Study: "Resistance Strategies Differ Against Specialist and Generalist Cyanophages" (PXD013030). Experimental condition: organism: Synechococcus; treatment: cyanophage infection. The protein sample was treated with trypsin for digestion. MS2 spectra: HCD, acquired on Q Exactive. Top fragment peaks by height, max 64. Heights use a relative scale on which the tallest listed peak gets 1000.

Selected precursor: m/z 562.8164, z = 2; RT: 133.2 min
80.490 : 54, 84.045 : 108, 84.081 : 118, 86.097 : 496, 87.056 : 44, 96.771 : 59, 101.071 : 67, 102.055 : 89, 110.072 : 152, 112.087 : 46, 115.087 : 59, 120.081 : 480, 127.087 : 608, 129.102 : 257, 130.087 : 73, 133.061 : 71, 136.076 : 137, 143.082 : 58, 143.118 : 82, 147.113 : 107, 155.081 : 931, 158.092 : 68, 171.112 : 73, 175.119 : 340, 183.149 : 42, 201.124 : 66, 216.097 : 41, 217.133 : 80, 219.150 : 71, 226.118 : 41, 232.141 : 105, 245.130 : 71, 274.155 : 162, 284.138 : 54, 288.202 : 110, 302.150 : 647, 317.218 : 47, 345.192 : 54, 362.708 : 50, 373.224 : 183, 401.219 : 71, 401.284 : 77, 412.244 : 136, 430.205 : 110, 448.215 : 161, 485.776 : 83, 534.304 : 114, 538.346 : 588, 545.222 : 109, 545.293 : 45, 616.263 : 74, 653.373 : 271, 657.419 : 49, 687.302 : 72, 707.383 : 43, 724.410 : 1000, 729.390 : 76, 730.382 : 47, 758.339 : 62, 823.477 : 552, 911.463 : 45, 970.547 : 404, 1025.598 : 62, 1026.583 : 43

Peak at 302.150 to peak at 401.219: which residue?
The distance between the peaks is 99.069, which fits the residue mass of valine (V), 99.068.

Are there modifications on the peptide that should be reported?
Modifications to report: none.

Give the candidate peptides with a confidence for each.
{"GPFVADHLLR": "99%"}

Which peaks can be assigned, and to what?
86.097 is imm(L/I), 110.072 is imm(H), 112.087 is imm(R-NH3), 120.081 is imm(F), 127.087 is a2, 143.118 is int VA-CO, 155.081 is b2, 158.092 is y1-NH3, 171.112 is int VA, 175.119 is y1, 217.133 is int PF-CO, 245.130 is int PF, 274.155 is a3, 284.138 is b3-H2O, 288.202 is y2, 302.150 is b3, 362.708 is y6(2+), 373.224 is a4, 401.219 is b4, 401.284 is y3, 412.244 is y7(2+), 485.776 is y8(2+), 534.304 is y9(2+), 538.346 is y4, 653.373 is y5, 707.383 is y6-NH3, 724.410 is y6, 823.477 is y7, 970.547 is y8

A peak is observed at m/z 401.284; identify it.
Assignment for m/z 401.284: y3, i.e. the last 3 residues (LLR), charge 1+.